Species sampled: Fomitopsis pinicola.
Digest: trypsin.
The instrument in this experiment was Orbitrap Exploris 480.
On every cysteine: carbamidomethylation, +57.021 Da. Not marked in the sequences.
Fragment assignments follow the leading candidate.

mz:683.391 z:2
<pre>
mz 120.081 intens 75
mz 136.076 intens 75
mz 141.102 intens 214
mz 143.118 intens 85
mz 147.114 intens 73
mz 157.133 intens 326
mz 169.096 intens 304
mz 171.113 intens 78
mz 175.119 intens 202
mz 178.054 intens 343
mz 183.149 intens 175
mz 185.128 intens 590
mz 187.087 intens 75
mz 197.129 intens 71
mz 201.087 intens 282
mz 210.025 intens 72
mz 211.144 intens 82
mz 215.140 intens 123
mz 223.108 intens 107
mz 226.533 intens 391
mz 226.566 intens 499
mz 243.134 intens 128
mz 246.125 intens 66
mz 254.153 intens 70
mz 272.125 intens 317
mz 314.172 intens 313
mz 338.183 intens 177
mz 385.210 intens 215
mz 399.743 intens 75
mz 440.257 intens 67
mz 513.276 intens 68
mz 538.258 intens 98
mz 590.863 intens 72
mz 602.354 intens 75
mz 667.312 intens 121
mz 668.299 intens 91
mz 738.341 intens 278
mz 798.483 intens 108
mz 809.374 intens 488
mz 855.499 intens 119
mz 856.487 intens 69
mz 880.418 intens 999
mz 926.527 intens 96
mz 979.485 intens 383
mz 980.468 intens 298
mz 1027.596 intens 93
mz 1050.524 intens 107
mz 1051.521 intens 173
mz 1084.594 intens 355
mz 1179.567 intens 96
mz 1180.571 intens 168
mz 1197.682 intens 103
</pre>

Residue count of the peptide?
It contains 15 residues.

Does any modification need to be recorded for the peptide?
No reportable modification.

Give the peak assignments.
| m/z | ion |
|---|---|
| 141.102 | a2 |
| 147.114 | y1 |
| 169.096 | b2 |
| 399.743 | y8++ |
| 440.257 | b5 |
| 602.354 | y6 |
| 798.483 | y8 |
| 855.499 | y9 |
| 926.527 | y10 |
| 1027.596 | y11 |
| 1084.594 | y12 |
| 1197.682 | y13 |

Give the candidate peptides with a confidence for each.
APIGTAGPVLVDGAK
Match confidence: secure

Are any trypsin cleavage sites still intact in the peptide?
It has none.

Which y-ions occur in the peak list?
y1, y6, y8, y9, y10, y11, y12 and y13.

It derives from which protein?
Alpha-L-rhamnosidase six-hairpin glycosidase domain-containing protein (FOMPIDRAFT_145400, S8DQD7, Fomitopsis schrenkii), residues 235 to 249.